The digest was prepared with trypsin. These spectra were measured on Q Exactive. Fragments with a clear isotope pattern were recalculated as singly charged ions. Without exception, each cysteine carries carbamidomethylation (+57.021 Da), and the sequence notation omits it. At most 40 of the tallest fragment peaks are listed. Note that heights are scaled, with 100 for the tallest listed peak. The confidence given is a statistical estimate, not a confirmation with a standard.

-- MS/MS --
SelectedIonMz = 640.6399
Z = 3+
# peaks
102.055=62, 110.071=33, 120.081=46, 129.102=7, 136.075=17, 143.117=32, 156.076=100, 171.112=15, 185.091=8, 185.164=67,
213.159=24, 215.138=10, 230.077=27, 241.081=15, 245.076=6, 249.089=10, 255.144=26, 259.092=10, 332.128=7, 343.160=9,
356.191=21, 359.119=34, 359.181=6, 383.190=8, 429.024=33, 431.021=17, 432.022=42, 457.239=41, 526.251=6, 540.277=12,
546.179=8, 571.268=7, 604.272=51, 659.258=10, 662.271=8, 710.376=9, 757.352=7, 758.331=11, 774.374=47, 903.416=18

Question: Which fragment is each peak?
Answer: {"102.055": "immonium E", "110.071": "immonium H", "120.081": "immonium F", "143.117": "internal GI-CO", "156.076": "y1", "171.112": "internal GI", "185.164": "a2", "213.159": "b2", "230.077": "internal ND", "241.081": "internal EE-H2O", "245.076": "internal DE", "249.089": "internal M[+15.9949]T", "255.144": "y2", "259.092": "internal EE", "343.160": "internal IND", "356.191": "y3", "359.119": "internal NDE", "359.181": "y6++", "457.239": "y4", "540.277": "y5-CH4SO", "571.268": "b5", "604.272": "y5", "710.376": "y7-CH4SO", "757.352": "b7-H2O", "758.331": "b7-NH3", "774.374": "y7", "903.416": "y8"}

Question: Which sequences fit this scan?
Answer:
1. VINDEFGIEEGLM[+15.9949]TTVH | 99%

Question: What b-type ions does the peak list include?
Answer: b2 and b5.